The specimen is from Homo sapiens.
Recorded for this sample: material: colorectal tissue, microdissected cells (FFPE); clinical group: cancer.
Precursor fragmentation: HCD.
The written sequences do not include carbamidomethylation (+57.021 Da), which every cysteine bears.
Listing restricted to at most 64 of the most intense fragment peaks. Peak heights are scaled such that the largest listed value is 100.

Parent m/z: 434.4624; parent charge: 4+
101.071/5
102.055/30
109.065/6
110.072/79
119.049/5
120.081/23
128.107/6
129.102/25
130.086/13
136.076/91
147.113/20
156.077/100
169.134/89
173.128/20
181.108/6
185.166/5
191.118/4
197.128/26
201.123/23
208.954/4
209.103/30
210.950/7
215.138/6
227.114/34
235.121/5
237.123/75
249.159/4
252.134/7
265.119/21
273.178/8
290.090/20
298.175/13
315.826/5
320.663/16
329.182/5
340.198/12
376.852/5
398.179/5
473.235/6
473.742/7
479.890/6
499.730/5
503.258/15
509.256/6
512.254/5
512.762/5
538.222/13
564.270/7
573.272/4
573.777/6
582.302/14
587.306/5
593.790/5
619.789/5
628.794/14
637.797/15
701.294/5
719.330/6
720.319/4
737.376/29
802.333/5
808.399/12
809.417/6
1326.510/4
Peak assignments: {"102.055": "imm E", "110.072": "imm H", "136.076": "imm Y", "156.077": "y1", "169.134": "a2", "173.128": "int. VT-CO", "197.128": "b2", "201.123": "int. VT", "209.103": "y2-H2O", "227.114": "y2", "235.121": "int. PH", "237.123": "int. TY-CO", "252.134": "y4++", "265.119": "int. TY", "298.175": "b3", "315.826": "y8+++", "320.663": "y5++", "340.198": "y3", "398.179": "int. PHY", "473.235": "y8++", "479.890": "y12+++", "499.730": "b9++", "503.258": "y4", "564.270": "y10-H2O++", "573.272": "y10++", "573.777": "y10++ 13C", "582.302": "int. PHYIA", "628.794": "y11-H2O++", "637.797": "y11++", "719.330": "b6", "737.376": "y6", "808.399": "y7"}
Ranking:
#1 PVTYEEAHAPHYIAH (prob. 99%)
PTMs: none | Formula: C80H111N21O23 | Cleavages seen: 13 of 14 | Protein's organism: Homo sapiens